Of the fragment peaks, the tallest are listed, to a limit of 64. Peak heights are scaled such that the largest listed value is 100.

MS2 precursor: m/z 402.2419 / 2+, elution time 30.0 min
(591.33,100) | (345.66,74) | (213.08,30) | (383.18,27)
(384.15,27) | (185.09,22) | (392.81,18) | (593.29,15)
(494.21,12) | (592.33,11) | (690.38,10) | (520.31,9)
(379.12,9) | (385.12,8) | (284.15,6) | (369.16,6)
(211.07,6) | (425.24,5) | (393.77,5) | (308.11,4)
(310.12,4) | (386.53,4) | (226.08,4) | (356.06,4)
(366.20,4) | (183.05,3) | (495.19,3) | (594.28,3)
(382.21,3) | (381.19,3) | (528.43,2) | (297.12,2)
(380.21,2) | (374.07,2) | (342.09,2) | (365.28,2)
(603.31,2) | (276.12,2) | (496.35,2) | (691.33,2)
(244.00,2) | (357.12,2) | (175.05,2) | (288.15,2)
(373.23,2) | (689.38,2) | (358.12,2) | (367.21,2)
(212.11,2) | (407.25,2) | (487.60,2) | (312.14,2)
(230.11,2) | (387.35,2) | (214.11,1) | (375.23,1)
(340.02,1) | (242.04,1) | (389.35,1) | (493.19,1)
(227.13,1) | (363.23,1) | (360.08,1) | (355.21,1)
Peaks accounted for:
  276.12 y2 +TR
  520.31 y4 +LM
  591.33 y5 +A
  690.38 y6 +V
  345.66 y6^2
  213.08 b2 +IV
  284.15 b3 +A
  528.43 b5 +LM
  185.09 a2
  592.33 y5 isotope
  691.33 y6 isotope
Best hit: IVALMTR
Assignment confidence: firm
Molecular formula: C35H66N10O9S; Theoretical neutral mass: 802.4735 Da; Precursor error: -5.3 ppm; Matched intensity: 54%; Bond coverage: 4 of 6; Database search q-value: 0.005; Protein: DNA topoisomerase 2-beta (TOP2B, Q02880); Residues whose order the peaks leave open: L4-M5, T6-R7

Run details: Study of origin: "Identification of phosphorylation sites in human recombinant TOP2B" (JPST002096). Sample: Homo sapiens. Sample conditions: strain: HEK293 (protein source); material: recombinant deubiquitinated TOP2B protein, gel band; treatment: none (ERK storage buffer); method: nano C18 LC-MS/MS, LTQ-Orbitrap Velos Pro, CID top-10. The peptides result from digestion with trypsin. Fragmentation mode: CID. The fragment scans are low resolution (about ±0.5 m/z).